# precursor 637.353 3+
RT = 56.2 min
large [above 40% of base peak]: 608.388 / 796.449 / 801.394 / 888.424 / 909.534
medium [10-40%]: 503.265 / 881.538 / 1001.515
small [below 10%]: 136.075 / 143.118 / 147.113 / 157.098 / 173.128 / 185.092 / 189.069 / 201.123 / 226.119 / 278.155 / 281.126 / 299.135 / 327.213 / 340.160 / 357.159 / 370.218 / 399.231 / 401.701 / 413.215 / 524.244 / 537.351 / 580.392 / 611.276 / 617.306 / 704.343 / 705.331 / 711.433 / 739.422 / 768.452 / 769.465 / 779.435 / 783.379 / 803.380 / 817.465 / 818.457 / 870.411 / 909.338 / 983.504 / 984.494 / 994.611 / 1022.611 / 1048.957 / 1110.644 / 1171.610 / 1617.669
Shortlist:
- RAVPLAMGLISPSNPQMK (0.99)
Modified residues: none
Calculated monoisotopic mass: 1909.0278 Da
Intensity explained: 94%
Backbone bonds with an ion: 13 of 17
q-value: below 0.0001
Neutral mass: 1909.037 Da
Stretches of unproven order: R1-V3, P4-L5, P15-Q16
Ions assigned: 147.113 = y1 | 157.098 = SP-CO internal | 173.128 = IS-CO internal | 185.092 = SP internal | 189.069 = MG internal | 201.123 = IS internal | 226.119 = PQ internal | 278.155 = y2 | 281.126 = PSN-H2O internal | 299.135 = PSN internal | 327.213 = b3 | 340.160 = NPQ internal | 357.159 = PQM internal | 370.218 = b7++ | 503.265 = y4 | 524.244 = PSNPQ internal | 537.351 = b5 | 580.392 = a6 | 608.388 = b6 | 617.306 = y5 | 704.343 = y6 | 711.433 = a7 | 739.422 = b7 | 768.452 = a8 | 783.379 = y7-H2O | 796.449 = b8 | 801.394 = y7 | 870.411 = y8-H2O | 881.538 = a9 | 888.424 = y8 | 909.534 = b9 | 983.504 = y9-H2O | 1001.515 = y9 | 1022.611 = b10 | 1171.610 = y11

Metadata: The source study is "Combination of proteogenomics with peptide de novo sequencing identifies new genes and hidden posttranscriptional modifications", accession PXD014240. This sample is of Sordaria macrospora origin. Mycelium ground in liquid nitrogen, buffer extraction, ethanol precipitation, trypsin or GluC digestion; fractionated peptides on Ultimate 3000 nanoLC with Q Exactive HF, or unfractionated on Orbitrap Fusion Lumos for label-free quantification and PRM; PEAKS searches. Experimental condition: strain: R19027 (wild type); genotype: wild type; genome: PRJNA391581; material: mycelium; time: 7 days; medium: BMM liquid medium; method: trypsin digestion, pH 8. Cleaved with trypsin.